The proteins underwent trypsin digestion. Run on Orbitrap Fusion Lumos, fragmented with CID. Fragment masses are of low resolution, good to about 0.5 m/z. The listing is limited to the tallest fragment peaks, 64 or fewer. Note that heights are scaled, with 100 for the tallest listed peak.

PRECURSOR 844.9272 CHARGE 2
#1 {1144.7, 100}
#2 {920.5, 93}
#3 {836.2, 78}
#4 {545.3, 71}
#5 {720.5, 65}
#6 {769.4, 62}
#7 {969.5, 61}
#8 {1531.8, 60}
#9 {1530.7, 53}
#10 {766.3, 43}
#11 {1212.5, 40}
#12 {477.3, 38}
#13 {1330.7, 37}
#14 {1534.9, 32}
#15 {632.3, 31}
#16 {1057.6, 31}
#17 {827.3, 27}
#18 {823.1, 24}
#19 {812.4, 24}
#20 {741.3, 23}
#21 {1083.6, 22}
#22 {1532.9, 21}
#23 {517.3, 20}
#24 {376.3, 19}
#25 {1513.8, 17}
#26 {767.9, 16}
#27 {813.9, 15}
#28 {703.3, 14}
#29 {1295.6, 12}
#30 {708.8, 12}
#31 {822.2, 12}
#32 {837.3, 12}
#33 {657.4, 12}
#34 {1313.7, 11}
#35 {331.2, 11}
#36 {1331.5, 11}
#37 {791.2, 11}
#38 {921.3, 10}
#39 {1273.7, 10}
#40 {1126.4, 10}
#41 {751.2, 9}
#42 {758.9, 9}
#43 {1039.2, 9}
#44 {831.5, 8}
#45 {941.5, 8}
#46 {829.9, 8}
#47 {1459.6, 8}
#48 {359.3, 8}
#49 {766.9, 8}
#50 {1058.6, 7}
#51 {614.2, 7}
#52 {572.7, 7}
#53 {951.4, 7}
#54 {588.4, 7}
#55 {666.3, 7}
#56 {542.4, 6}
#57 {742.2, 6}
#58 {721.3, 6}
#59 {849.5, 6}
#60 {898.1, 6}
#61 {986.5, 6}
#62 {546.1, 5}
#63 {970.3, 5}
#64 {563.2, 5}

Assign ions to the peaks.
376.3 y1 +K[+229.1629] | 477.3 y2 +T | 720.5 y4 +NE | 849.5 y5 +E | 920.5 y6 +A | 1057.6 y7 +H | 1144.7 y8 +S | 572.7 y8++ | 1273.7 y9 +E | 1330.7 y10 +G | 545.3 b3 +[+229.1629]-EGE | 632.3 b4 +S | 769.4 b5 +H | 969.5 b7 +AE | 1083.6 b8 +N | 542.4 b8++ | 1212.5 b9 +E | 1313.7 b10 +T | 588.4 y3-H2O | 703.3 y4-NH3 | 831.5 y5-H2O | 951.4 b7-H2O | 1295.6 b10-H2O | 331.2 a1 | 517.3 a3 | 812.4 a6 | 941.5 a7 | 836.2 precursor-H2O++ | 546.1 b3 iso1 | 721.3 y4 iso1 | 921.3 y6 iso1 | 970.3 b7 iso1 | 1058.6 y7 iso1 | 1331.5 y10 iso1

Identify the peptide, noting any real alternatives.
[+229.1629]-EGESHAENETK[+229.1629]
Confidence: very high

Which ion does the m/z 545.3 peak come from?
The ion b3 gives the peak at m/z 545.3; it corresponds to the first 3 residues (EGE), charge 1+.

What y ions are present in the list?
y1, y2, y4, y5, y6, y7, y8, y9 and y10.

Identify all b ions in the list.
b3, b4, b5, b7, b8, b9 and b10.